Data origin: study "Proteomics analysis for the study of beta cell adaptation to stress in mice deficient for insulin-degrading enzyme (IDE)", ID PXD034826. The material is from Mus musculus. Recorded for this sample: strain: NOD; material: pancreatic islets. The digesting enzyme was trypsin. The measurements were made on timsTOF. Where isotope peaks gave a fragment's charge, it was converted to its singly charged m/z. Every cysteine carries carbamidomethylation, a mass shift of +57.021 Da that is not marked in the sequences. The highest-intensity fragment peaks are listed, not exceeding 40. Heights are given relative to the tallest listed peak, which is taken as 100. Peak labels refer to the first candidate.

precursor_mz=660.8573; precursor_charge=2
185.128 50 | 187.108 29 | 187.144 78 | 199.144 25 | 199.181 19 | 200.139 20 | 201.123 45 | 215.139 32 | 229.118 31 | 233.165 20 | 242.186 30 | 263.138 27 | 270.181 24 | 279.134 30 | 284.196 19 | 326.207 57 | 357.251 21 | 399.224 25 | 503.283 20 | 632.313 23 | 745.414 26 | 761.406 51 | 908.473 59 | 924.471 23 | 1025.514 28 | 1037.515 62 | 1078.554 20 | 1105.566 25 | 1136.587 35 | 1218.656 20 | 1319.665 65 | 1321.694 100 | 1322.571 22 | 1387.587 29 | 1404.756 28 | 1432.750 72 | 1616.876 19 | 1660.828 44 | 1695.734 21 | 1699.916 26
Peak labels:
- b2, 185.13
- b3, 284.20
- y4, 503.28
- y6, 745.41
- y7, 908.47
- y8, 1037.52
- y9, 1136.59
Leading candidate: ALVEYEIDLQK [99%]
Modifications: none; Formula: C60H97N13O20; Theoretical neutral mass: 1319.6973 Da; Explained intensity: 19%; Species: Mus musculus; Measured neutral mass: 1319.700 Da; Residues whose order the peaks leave open: A1-L2, E6-I7, D8-K11